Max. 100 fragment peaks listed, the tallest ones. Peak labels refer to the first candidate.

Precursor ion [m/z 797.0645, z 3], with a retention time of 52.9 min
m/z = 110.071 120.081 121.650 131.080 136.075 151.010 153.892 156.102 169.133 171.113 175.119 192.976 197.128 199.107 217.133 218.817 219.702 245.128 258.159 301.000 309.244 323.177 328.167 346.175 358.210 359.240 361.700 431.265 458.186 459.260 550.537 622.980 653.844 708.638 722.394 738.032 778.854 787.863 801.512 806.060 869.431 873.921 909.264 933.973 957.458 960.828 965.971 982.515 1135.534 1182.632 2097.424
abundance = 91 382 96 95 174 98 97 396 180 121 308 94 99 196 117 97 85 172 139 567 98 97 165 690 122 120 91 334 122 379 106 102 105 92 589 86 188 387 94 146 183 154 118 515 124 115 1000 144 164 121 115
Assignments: [(175.119, "y1+"), (359.240, "y3+"), (722.394, "y6+"), (361.700, "y6++"), (869.431, "y7+"), (982.515, "y8+"), (1182.632, "y9+"), (873.921, "y14++"), (965.971, "y16++"), (199.107, "b2+"), (346.175, "b3+"), (459.260, "b4+"), (933.973, "y16-CH4SO++"), (957.458, "y16-NH3++"), (328.167, "b3-H2O+"), (171.113, "a2+"), (431.265, "a4+"), (217.133, "int(PF-CO)"), (245.128, "int(PF)"), (358.210, "int(PFL)"), (458.186, "int(PSGTD)"), (110.071, "imm. H"), (120.081, "imm. F"), (136.075, "imm. Y")]
Suggested sequence: TPFLPSGTDYQK(+72.02)LM(+15.99)PHELAR
Certainty: good, 90%
Alternatives: none
Modifications: lactylation on K12 and oxidation on M14
Chemical formula: C107H165N27O33S
Calculated mass: 2388.1784 Da
Share of listed intensity explained: 61%
Bond coverage: 10 of 19
From protein: acetyl-CoA C-acyltransferase (LOC113203672, A0A6J1S0W3)
Residues: 55-74
Neutral mass: 2388.172 Da

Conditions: The analysed material came from Frankliniella sp. BIOUG14947-G11. Survey of lysine lactylation across the proteome of the western flower thrips, a vector of plant viruses. Whole thrips proteins were digested and lactylated peptides were enriched with an anti-lactyllysine antibody; there are no experimental groups. Conditions of this sample: material: whole insect; extract: anti-lactyllysine immunoaffinity enrichment. The protease here was trypsin. Setup: Q Exactive HF, HCD.